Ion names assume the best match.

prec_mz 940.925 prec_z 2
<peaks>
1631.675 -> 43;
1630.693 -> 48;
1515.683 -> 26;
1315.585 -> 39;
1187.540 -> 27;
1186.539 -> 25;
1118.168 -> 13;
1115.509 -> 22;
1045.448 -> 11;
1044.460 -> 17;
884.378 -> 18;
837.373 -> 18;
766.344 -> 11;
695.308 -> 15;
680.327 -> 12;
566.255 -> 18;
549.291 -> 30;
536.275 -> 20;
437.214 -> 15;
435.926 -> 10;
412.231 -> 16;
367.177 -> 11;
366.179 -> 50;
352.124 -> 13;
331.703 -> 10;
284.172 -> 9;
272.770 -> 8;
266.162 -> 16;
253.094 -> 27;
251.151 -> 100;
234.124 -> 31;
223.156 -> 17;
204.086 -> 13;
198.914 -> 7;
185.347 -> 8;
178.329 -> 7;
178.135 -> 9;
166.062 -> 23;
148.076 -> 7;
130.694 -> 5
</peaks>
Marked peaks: 284.172 = y2; 412.231 = y4; 549.291 = y5; 680.327 = y6; 1044.460 = y9; 1115.509 = y10; 1186.539 = y11; 1315.585 = y12; 1515.683 = y14; 1630.693 = y15; 884.378 = y16²⁺; 251.151 = b2; 366.179 = b3; 437.214 = b4; 566.255 = b5; 695.308 = b6; 766.344 = b7; 837.373 = b8; 266.162 = y2-H2O; 223.156 = a2; 253.094 = internal HD; 1187.540 = y11+i
Leading candidate: LHDAEEAASNYMHGAHK
Conf.: near certain, 99%
Also possible: none
Modifications: none; Intensity explained: 70%; Order not shown by the fragments: S9-Y11, G14-A15, H16-K17

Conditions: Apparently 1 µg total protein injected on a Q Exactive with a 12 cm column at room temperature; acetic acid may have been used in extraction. The protease used was trypsin. Method used for fragmentation: HCD.